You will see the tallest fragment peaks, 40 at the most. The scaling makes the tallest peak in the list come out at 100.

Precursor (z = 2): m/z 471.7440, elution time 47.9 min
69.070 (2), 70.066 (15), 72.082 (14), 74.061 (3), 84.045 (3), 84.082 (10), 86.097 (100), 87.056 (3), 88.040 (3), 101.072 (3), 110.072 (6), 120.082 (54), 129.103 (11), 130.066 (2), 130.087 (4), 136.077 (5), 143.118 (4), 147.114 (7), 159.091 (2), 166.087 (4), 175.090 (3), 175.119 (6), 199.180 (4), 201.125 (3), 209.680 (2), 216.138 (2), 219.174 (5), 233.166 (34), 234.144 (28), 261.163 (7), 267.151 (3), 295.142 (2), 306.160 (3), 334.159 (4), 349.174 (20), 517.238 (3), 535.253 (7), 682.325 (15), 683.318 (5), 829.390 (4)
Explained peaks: [(147.114, "y1"), (234.144, "y2"), (349.174, "y3"), (535.253, "y4"), (682.325, "y5"), (829.390, "y6"), (261.163, "b2"), (129.103, "y1-H2O"), (130.087, "y1-NH3"), (216.138, "y2-H2O"), (517.238, "y4-H2O"), (233.166, "a2"), (306.160, "internal FW-CO"), (334.159, "internal FW"), (84.082, "K-NH3 immonium"), (86.097, "L/I immonium"), (120.082, "F immonium"), (159.091, "W immonium")]
Best match: LFFWN(deam)SK (prob. 0.99)
Modifications: deamidation on N5
Molecular formula: C48H63N9O11
Calculated mass: 941.4647 Da
Cleavages seen: 6 of 6
Taxon: Homo sapiens
Residues the ladder does not order: none

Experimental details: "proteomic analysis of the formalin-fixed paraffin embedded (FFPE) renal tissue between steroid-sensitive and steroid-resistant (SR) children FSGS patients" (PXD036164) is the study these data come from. Derived from Homo sapiens. Experimental condition: material: kidney biopsy, formalin-fixed paraffin-embedded; clinical group: focal segmental glomerulosclerosis (children). Digestion was done with trypsin. Instrument used: Q Exactive HF. Fragmentation used: HCD.